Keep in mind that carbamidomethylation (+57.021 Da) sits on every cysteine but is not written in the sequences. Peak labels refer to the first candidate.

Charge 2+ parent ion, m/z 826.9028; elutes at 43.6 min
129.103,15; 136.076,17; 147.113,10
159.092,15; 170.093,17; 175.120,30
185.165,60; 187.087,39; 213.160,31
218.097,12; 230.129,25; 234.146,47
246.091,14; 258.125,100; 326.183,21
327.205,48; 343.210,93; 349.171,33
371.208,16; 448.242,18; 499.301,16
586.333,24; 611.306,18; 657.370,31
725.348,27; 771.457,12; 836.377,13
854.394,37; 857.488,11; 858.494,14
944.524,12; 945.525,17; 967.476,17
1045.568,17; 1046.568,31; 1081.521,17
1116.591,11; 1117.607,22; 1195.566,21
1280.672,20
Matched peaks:
y1-H2O	129.103
Imm-Y	136.076
y1	147.113
a2	185.165
b2	213.160
y2	234.146
b3	327.205
y3	349.171
y4	448.242
y5	611.306
y6	725.348
y7-H2O	836.377
y7	854.394
y8	967.476
y9	1081.521
y10	1195.566
Best candidate: LVNMNNIENYVDSK (99%)
Mass error: +2.1 ppm
Organism: Homo sapiens

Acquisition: Species sampled: Homo sapiens. The fragments were produced by HCD.